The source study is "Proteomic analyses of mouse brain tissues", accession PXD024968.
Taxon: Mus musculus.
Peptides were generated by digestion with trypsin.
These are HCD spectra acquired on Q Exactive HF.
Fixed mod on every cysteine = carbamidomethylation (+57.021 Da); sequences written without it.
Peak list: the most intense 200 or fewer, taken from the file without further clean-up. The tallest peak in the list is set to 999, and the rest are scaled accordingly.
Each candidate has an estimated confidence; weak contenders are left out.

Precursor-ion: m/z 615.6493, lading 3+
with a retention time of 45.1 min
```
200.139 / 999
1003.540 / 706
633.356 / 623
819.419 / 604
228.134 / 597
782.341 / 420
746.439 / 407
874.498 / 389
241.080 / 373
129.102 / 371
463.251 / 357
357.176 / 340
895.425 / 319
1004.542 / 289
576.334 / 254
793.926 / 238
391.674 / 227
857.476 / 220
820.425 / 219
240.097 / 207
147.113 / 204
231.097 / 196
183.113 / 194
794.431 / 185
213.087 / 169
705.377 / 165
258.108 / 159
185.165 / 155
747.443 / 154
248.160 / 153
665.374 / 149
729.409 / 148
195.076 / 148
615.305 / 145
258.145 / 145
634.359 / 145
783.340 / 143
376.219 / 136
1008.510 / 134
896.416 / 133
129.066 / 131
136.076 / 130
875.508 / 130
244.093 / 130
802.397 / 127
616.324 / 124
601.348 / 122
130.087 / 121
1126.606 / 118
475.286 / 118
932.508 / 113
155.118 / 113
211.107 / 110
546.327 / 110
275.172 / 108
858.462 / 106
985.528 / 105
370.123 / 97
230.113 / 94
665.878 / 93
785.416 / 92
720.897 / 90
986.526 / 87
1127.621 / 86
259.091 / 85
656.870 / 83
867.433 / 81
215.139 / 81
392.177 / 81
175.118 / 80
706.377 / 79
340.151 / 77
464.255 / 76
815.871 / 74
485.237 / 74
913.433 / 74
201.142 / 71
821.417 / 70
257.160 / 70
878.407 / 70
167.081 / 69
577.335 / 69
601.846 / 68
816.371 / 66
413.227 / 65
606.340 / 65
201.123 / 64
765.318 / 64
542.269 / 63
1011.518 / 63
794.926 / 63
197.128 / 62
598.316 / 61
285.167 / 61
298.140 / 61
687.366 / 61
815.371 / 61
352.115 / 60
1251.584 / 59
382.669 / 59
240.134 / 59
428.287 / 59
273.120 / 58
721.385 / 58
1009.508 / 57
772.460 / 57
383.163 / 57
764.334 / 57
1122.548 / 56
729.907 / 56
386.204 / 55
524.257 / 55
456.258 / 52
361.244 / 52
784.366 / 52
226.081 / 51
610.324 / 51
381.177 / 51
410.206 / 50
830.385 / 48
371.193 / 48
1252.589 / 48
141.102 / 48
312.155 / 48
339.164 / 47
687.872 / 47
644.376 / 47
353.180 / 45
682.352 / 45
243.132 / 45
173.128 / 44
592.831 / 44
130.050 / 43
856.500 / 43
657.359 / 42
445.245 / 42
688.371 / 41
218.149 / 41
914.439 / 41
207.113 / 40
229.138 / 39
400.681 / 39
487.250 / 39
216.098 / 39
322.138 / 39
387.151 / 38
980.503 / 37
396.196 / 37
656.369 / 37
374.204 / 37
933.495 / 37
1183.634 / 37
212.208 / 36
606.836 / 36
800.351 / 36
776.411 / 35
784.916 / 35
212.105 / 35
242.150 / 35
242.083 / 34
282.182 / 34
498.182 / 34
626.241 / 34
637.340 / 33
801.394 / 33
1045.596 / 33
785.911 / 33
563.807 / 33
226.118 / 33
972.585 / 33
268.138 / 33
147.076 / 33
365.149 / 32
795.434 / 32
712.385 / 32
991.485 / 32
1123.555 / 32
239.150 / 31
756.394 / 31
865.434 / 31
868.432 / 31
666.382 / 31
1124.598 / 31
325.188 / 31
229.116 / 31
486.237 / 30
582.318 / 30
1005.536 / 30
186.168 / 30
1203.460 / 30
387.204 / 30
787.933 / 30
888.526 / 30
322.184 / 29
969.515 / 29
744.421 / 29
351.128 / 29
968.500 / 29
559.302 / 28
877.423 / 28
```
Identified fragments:
819.42	y7
782.34	b6-H2O
241.08	b2-H2O
129.10	y1-H2O
463.25	y4
357.18	internal INE
895.43	b7-H2O
576.33	y5
793.93	y13^2
391.67	b6-H2O^2
820.43	y7 13C
147.11	y1
231.10	a2
794.43	y13^2 13C
705.38	y6
665.37	y11^2
729.41	y12^2
258.15	y2-NH3
783.34	b6-H2O 13C
376.22	y3
1008.51	b8-H2O
896.42	b7-NH3
802.40	y7-NH3
601.35	y10^2
130.09	y1-NH3
932.51	y8
275.17	y2
370.12	b3-H2O
665.88	y11^2 13C
785.42	y13-NH3^2
720.90	y12-NH3^2
259.09	b2
656.87	y11-NH3^2
392.18	b6-H2O^2 13C
706.38	y6 13C
464.26	y4 13C
913.43	b7
257.16	y2-H2O
577.34	y5 13C
601.85	y10^2 13C
413.23	internal QQR
542.27	internal EQQR
794.93	y13^2 13C2
687.37	y6-H2O
1251.58	b10-H2O
1009.51	b8-H2O 13C
1122.55	b9-H2O
729.91	y12^2 13C
1252.59	b10-H2O 13C
339.16	internal INE-H2O
592.83	y10-NH3^2
445.25	y4-H2O
688.37	y6-H2O 13C
914.44	b7 13C
400.68	b6^2
387.15	internal EEQ
656.37	y11-H2O^2
800.35	b6
784.92	y13-H2O^2
242.08	b2-H2O 13C
498.18	b4-H2O
626.24	b5-H2O
1045.60	y9
785.91	y13-NH3^2 13C
795.43	y13^2 13C3
1123.56	b9-H2O 13C
666.38	y11^2 13C2
559.30	y5-NH3
Proposed sequence: EEEQQRLINELSTQK (high)
Formula: C76H129N23O30 | Theoretical neutral mass: 1843.9276 Da | Explained intensity: 41% | Cleavages seen: 13 of 14 | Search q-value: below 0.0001 | Taxon: Mus musculus